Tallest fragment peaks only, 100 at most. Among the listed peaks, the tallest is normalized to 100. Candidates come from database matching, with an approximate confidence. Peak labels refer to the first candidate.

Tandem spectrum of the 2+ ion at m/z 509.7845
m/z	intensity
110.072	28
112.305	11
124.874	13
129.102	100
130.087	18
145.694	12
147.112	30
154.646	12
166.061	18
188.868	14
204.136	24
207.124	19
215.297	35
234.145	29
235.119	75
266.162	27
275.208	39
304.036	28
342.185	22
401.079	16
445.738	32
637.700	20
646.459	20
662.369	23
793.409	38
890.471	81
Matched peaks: y1 at 147.112 | y2 at 234.145 | y6 at 662.369 | y7 at 793.409 | y8 at 890.471 | y8 2+ at 445.738 | y1-H2O at 129.102 | y1-NH3 at 130.087 | internal-PML at 342.185
First choice: KPMLESVSK
How sure: high, 99%
Mods: none; Elemental formula: C44H79N11O14S; Precursor error: +1.5 ppm; Intensity explained: 48%; Bond coverage: 5 of 8; Species: Helicobacter cinaedi; Order taken from the database: L4-V7

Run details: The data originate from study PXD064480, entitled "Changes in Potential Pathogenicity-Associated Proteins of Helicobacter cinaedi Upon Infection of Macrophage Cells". Organism: Helicobacter cinaedi CCUG 18818 = ATCC BAA-847. Sample conditions: strain: ATCC BAA-847. Enzymatic digestion was performed using trypsin. For these measurements the instrument was Q Exactive HF.